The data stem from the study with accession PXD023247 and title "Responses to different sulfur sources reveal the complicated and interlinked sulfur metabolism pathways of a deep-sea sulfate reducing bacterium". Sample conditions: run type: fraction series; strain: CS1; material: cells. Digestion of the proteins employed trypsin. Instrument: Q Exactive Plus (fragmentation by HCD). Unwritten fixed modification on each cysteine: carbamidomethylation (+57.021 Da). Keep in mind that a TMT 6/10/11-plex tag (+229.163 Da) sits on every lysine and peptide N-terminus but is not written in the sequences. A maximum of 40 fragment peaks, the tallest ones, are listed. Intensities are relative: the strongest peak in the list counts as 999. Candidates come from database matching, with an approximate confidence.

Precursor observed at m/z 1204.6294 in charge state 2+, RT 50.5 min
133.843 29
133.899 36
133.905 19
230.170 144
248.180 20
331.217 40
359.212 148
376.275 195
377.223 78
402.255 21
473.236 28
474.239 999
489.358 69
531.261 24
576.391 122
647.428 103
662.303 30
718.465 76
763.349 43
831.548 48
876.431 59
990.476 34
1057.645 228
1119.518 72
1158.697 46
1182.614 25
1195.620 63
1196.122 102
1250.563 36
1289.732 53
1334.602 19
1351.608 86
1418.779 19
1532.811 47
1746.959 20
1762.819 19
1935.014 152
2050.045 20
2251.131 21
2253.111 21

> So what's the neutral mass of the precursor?
First m/z − 1.00728, then × 2: 2407.244 Da.

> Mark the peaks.
376.275 is y1 +K; 489.358 is y2 +L; 576.391 is y3 +S; 647.428 is y4 +A; 718.465 is y5 +A; 831.548 is y6 +L; 1057.645 is y8 +PE; 1158.697 is y9 +T; 1289.732 is y10 +M; 1418.779 is y11 +E; 1532.811 is y12 +N; 1746.959 is y14 +TI; 1935.014 is y16 +GM; 2050.045 is y17 +N[Deamidated]; 359.212 is b1 +E; 474.239 is b2 +N[Deamidated]; 531.261 is b3 +G; 662.303 is b4 +M; 763.349 is b5 +T; 876.431 is b6 +I; 990.476 is b7 +N; 1119.518 is b8 +E; 1250.563 is b9 +M; 1351.608 is b10 +T; 331.217 is a1; 1195.620 is parent-H2O^2; 1196.122 is parent-NH3^2; 230.170 is cleaved tag

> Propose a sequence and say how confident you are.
{"EN[Deamidated]GMTINEMTPELAASLK": 0.99}

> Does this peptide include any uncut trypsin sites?
Count: 0.

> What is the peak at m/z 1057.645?
Peak m/z 1057.645 -> y8: the last 8 residues (PELAASLK), charge 1+.

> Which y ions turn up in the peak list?
y1, y2, y3, y4, y5, y6, y8, y9, y10, y11, y12, y14, y16 and y17.